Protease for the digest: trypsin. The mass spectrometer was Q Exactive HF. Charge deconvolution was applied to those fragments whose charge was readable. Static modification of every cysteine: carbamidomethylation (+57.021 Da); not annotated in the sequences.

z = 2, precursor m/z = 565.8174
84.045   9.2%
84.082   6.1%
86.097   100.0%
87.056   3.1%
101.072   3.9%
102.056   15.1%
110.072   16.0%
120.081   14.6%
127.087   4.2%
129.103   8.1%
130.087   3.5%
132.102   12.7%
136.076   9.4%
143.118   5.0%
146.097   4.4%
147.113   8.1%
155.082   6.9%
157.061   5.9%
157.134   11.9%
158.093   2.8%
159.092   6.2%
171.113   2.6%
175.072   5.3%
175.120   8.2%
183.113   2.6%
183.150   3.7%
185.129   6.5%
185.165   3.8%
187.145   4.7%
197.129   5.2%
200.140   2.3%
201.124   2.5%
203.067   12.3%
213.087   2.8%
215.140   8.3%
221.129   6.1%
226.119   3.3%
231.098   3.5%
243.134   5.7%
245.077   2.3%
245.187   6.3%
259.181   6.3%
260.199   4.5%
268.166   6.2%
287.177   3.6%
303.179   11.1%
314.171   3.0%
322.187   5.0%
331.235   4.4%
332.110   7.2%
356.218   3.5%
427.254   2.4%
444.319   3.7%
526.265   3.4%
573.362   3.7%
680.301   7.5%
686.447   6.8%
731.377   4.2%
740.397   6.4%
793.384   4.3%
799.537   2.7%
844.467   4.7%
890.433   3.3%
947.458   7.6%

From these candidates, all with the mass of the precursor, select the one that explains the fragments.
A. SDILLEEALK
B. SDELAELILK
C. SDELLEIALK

C, SDELLEIALK. Match counts for b and y ions: 4 for A, 6 for B and 9 for C.

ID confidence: 99%
Annotated peaks: 147.11 y1, 260.20 y2, 331.24 y3, 444.32 y4, 573.36 y5, 686.45 y6, 799.54 y7, 203.07 b2, 332.11 b3, 129.10 y1-H2O, 130.09 y1-NH3, 175.07 a2, 314.17 internal-EIA, 356.22 internal-ELL, 427.25 internal-LEIA, 84.05 immonium E-H2O, 84.08 immonium K-NH3, 86.10 immonium L/I, 102.06 immonium E